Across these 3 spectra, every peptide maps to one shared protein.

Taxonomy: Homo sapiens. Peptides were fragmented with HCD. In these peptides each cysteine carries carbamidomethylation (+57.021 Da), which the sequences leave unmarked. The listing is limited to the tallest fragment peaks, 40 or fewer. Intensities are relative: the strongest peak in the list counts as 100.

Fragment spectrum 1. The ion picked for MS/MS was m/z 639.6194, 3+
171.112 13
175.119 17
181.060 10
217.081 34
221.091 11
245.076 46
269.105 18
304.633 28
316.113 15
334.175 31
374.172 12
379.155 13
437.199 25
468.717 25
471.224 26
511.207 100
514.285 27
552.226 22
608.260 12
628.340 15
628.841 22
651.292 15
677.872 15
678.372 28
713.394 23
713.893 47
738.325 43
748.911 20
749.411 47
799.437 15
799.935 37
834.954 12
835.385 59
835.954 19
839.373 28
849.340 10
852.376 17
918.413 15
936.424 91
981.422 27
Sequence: HMQNPPFEPTSVDMMR
How sure: 0.99
Annotated peaks:
175.119: y1 +R
437.199: y3 +MM
552.226: y4 +D
651.292: y5 +V
738.325: y6 +S
839.373: y7 +T
936.424: y8 +P
468.717: y8^2
269.105: b2 +HM
511.207: b4 +QN
608.260: b5 +P
304.633: b5^2
852.376: b7 +PF
981.422: b8 +E
918.413: y8-H2O
379.155: b3-H2O
374.172: int PFE
471.224: int PPFE

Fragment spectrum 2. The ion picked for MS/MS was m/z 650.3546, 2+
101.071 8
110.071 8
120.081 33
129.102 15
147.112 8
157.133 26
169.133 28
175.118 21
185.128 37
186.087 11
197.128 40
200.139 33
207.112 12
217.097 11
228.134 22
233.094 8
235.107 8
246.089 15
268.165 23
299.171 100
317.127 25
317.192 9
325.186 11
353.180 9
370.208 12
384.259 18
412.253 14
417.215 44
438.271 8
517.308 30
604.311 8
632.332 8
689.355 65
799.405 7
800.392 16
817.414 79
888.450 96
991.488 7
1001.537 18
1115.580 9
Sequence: LANLAQGDSLAAR
How sure: 0.99
Annotated peaks:
175.118: y1 +R
317.192: y3 +AA
517.308: y5 +SL
632.332: y6 +D
689.355: y7 +G
817.414: y8 +Q
888.450: y9 +A
1001.537: y10 +L
1115.580: y11 +N
185.128: b2 +LA
299.171: b3 +N
412.253: b4 +L
799.405: y8-H2O
800.392: y8-NH3
157.133: a2
384.259: a4
186.087: int AN
200.139: int NL-CO
228.134: int NL
370.208: int ANLA
101.071: imm Q

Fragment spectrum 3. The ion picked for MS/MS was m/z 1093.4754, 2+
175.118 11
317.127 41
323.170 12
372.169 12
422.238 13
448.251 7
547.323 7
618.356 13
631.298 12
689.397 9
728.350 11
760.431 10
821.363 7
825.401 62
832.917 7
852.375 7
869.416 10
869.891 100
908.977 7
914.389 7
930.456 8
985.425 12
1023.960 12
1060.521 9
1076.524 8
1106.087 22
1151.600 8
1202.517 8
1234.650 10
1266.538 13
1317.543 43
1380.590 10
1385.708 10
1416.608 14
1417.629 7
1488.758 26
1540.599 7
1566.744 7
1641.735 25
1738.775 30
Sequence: MANMPPQVGSGMCPPPGGMNR
How sure: 0.99
Annotated peaks:
175.118: y1 +R
631.298: y6
728.350: y7 +P
825.401: y8 +P
985.425: y9 +C
1317.543: y13
1416.608: y14 +V
1641.735: y16 +PQ
821.363: y16^2
1738.775: y17 +P
869.891: y17^2
317.127: b3 +MAN
852.375: b8-NH3
323.170: int PPQ
422.238: int PPQV

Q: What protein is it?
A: AT-rich interactive domain-containing protein 1A (ARID1A, O14497).